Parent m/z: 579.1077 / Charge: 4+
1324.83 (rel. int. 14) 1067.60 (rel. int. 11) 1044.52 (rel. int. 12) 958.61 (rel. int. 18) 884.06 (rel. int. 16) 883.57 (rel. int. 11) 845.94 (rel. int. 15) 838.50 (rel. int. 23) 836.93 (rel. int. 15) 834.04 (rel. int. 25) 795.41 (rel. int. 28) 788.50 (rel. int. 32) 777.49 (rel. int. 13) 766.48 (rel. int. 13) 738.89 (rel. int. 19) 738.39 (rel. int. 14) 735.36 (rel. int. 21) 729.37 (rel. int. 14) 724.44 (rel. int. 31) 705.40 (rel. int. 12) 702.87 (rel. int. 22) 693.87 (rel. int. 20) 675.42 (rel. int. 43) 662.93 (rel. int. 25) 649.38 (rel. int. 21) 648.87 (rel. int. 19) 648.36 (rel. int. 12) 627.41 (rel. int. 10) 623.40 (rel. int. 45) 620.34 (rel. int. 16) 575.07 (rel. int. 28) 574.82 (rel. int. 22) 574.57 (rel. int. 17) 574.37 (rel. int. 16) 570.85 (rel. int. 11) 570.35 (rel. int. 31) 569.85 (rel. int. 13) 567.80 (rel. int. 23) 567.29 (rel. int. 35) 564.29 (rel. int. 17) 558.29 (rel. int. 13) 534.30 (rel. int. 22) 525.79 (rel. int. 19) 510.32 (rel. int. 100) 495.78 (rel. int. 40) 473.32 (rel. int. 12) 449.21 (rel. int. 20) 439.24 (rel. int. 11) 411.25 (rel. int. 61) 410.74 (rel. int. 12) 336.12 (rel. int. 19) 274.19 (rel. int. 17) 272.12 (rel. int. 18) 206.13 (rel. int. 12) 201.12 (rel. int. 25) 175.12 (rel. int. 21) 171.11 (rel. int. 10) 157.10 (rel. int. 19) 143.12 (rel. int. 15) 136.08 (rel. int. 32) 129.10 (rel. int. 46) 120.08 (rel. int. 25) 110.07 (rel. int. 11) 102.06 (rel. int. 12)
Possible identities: {"VGDYLVLTKPLGVGIITTGIKR": 0.99}
Modified residues: none
Theoretical neutral mass: 2312.3832 Da
Intensity explained: 28%
Protein: Selenide, water dikinase (selD, A0A8S0VYD3)
Observed mass: 2312.402 Da
Order not shown by the fragments: V1-G2, Y4-L5, T8-K9, P10-V13, G14-I15, G19-K21
Peaks accounted for: 129.10 a2; 675.42 y6; 136.08 imm(Y); 788.50 y7; 662.93 y13(2+); 834.04 y16(2+); 175.12 y1; 449.21 internal GDYL; 157.10 b2; 336.12 internal GDY; 272.12 b3; 958.61 y9; 574.37 y5; 1324.83 y13; 777.49 y15(2+); 473.32 y4; 883.57 y17(2+)

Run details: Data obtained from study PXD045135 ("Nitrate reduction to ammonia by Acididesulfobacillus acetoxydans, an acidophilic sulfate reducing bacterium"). Source species: Acididesulfobacillus acetoxydans. Sample conditions: strain: DSM 29876; material: cells; medium: anoxic basal medium with glycerol and yeast extract; time: mid-exponential phase; treatment: sulfate as electron acceptor (20 mM sulfate). Enzyme used for proteolysis: trypsin. Recorded with HCD fragmentation (instrument: Orbitrap Exploris 480).